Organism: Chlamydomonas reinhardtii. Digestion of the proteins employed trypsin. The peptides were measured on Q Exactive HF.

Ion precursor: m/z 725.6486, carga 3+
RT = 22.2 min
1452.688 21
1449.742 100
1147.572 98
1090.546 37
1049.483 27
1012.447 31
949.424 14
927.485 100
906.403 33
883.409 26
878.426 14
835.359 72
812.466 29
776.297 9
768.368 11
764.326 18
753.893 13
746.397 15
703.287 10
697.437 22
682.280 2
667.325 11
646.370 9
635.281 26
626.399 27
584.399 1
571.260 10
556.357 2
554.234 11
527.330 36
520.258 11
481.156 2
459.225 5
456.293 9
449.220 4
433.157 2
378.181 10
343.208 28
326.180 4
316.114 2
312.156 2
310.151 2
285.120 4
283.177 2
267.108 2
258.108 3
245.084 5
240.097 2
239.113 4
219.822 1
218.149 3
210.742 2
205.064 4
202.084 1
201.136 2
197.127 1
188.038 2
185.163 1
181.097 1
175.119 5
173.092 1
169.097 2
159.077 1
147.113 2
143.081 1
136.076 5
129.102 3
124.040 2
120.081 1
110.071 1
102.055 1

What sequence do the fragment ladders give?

With m/z 725.6486 and charge 3+, the precursor has a neutral mass of 2173.924 Da.

y ladder from the C-terminus, baseline water + proton = 19.018:
y1 147.113: +128.095 = K
y2 218.149: +71.036 = A
y3 378.181: +160.032 = C(+57.02)
y4 449.220: +71.039 = A
y5 520.258: +71.038 = A
y6 635.281: +115.023 = D
y7 764.326: +129.045 = E
y8 835.359: +71.033 = A
y9 906.403: +71.044 = A
From the final y ion to the whole peptide (MH+): 1268.53 = an unassigned stretch

b-ion ladder, read starting at the N-terminus, from a single proton (1.007):
b2 239.113: +238.106 = a mass that would fit H + T
b3 310.151: +71.038 = A
b5 554.234: +244.083 = a mass that would fit D + E, or M(+15.99) + P
b6 667.325: +113.091 = L/I
b7 768.368: +101.043 = T
b8 883.409: +115.041 = D
b9 1012.447: +129.038 = E

Given the precursor mass, the b ion at 1012.447 and the y ion at 906.403 break bonds that are 257.09 apart: a mass that would fit C(+57.02) + P, or E + Q

Partial sequence: [238.106]A[244.083]LTDE[257.09]AAEDAAC[Carbamidomethyl]AK. L is written for L/I.

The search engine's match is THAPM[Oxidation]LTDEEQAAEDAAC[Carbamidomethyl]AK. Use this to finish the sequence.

TH weighs 238.107, for the gap of 238.106.
PM[Oxidation] weighs 244.088, for the gap of 244.083.
EQ weighs 257.101, for the gap of 257.09.
The whole peptide comes to 2173.926 Da, against 2173.924 measured.

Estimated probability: 99%
What each peak is: 147.113 -> y(1); 218.149 -> y(2); 378.181 -> y(3); 449.220 -> y(4); 520.258 -> y(5); 635.281 -> y(6); 764.326 -> y(7); 835.359 -> y(8); 906.403 -> y(9); 239.113 -> b(2); 310.151 -> b(3); 554.234 -> b(5); 667.325 -> b(6); 768.368 -> b(7); 883.409 -> b(8); 1012.447 -> b(9); 129.102 -> y(1)-18; 258.108 -> int. DAA; 316.114 -> int. AED; 459.225 -> int. PM[Oxidation]LT; 102.055 -> imm(E); 110.071 -> imm(H)